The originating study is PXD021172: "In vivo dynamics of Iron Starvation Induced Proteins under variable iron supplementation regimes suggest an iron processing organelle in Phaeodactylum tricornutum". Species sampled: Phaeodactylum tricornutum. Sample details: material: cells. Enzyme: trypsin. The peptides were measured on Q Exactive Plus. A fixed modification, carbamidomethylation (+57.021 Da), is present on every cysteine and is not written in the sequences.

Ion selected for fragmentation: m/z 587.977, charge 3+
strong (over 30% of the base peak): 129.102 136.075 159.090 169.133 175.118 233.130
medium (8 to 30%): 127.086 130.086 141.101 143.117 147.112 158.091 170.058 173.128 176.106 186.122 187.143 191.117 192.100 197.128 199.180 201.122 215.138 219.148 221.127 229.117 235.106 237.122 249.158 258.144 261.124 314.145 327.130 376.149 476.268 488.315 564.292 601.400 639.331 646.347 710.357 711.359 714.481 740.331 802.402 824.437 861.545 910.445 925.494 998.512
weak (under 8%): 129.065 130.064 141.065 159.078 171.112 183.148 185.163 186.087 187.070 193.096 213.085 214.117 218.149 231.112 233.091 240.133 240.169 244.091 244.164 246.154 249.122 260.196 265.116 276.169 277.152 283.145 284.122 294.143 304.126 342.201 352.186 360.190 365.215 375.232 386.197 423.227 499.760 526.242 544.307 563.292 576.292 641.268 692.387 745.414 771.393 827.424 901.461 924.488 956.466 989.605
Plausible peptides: {"M(ox)LDLFKPVYYSLEK": "very strong, 99%"}
PTMs: oxidation on M1
Share of listed intensity explained: 31%
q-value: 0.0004
Protein match: DUF547 domain-containing protein (PTTT1_LOCUS46932, A0A8J9SVM1)
Measured neutral mass: 1760.909 Da
Stretches of unproven order: M1-L2, L4-K6, V8-Y9, S11-E13
Assignments: 129.10 y1-H2O+; 130.09 y1-NH3+; 136.08 immonium Y; 147.11 y1+; 197.13 b2-CH4SO+; 233.13 a2+; 258.14 y2-H2O+; 261.12 b2+; 342.20 internal-LDL; 360.19 internal-PVY; 376.15 b3+; 476.27 y4+; 499.76 y8++; 639.33 y5+; 901.46 y7+; 998.51 y8+